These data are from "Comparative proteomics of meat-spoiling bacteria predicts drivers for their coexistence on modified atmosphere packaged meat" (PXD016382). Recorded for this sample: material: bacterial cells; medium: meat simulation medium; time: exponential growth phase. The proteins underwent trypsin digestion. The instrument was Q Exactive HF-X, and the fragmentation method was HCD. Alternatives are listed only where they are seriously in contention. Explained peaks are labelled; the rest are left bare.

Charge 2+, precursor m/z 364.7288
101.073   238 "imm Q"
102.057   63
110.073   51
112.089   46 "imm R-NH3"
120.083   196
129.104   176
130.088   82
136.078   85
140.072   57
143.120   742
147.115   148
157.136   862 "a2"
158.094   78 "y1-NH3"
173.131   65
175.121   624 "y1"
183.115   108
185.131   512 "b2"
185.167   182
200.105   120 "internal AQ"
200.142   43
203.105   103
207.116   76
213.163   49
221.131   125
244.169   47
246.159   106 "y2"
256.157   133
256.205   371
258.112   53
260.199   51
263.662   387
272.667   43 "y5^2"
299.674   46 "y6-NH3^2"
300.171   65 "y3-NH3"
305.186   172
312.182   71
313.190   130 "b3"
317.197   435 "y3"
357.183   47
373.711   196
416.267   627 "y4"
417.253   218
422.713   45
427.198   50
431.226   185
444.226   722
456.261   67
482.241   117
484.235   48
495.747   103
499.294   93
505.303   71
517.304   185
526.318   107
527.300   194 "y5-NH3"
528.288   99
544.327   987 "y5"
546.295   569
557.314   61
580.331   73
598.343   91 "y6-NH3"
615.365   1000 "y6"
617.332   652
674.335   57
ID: IAQVAAR, 0.99
Formula: C31H57N11O9
Theoretical neutral mass: 727.4341 Da
Error: +12.3 ppm
Share of listed intensity explained: 46%
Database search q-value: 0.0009
Measured neutral mass: 727.443 Da
Peptide ends: one end was not made by the enzyme